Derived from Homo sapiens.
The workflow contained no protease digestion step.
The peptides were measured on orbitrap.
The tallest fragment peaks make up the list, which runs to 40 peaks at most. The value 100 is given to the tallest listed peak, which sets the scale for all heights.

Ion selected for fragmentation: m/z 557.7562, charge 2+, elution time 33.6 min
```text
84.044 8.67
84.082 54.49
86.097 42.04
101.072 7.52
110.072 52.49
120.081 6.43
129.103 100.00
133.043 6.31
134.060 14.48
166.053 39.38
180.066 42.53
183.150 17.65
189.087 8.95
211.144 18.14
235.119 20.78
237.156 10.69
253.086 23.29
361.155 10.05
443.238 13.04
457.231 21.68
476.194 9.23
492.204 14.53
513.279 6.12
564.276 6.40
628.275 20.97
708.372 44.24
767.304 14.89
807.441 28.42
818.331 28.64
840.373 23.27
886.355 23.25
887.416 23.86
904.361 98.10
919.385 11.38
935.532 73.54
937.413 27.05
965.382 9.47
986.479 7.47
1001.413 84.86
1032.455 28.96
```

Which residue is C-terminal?
It is methionine (M).

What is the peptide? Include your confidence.
IPHEFHTSM[+15.9949] (firm)

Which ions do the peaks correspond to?
84.04 is imm. E-18, 86.10 is imm. L/I, 110.07 is imm. H, 120.08 is imm. F, 166.05 is y1, 183.15 is a2, 189.09 is y2-64, 211.14 is b2, 253.09 is y2, 492.20 is y8-18^2, 767.30 is y6, 886.36 is y7-18, 904.36 is y7, 937.41 is y8-64, 1001.41 is y8

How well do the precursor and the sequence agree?
From the calculated m/z, 557.7529, an error of +5.8 ppm follows.